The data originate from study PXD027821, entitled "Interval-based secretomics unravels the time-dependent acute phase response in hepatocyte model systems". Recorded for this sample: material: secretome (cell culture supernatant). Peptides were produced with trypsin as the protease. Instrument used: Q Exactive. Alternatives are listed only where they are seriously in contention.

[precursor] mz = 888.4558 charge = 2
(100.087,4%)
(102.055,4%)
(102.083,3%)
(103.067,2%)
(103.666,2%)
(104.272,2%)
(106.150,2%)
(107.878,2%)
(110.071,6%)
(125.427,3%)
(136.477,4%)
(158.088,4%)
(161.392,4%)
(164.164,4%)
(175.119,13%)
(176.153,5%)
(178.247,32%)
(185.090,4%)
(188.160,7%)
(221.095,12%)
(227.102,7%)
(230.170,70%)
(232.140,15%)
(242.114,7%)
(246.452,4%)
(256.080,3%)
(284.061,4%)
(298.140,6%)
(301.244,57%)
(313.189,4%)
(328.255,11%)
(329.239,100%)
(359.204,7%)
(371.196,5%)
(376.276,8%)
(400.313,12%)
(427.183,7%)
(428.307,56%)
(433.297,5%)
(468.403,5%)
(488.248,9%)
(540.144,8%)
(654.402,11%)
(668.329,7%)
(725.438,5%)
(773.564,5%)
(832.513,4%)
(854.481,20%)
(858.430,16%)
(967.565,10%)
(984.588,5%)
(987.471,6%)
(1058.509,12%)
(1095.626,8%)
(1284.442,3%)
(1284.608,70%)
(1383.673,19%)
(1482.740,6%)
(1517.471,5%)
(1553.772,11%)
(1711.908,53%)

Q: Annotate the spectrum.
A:
m/z 175.119: y1 +R
m/z 329.239: b1 +(tmt)-V
m/z 428.307: b2 +V
m/z 654.402: b4 +PE
m/z 725.438: b5 +A
m/z 854.481: b6 +E
m/z 967.565: b7 +L
m/z 1095.626: b8 +Q
m/z 359.204: y3-CH4SO
m/z 488.248: y4-CH4SO
m/z 858.430: y7-CH4SO
m/z 987.471: y8-CH4SO
m/z 1058.509: y9-CH4SO
m/z 1284.608: y11-CH4SO
m/z 1383.673: y12-CH4SO
m/z 301.244: a1
m/z 400.313: a2
m/z 298.140: internal PEA
m/z 427.183: internal PEAE
m/z 668.329: internal PEAELQ
m/z 102.055: imm E
m/z 230.170: whole tag

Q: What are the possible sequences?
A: (tmt)-VVPEAELQEETM(ox)R
Probability correct: 0.99

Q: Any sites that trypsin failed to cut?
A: The peptide contains none.

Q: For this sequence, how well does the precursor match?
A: By calculation the m/z is 888.4560, which means an error of -0.2 ppm.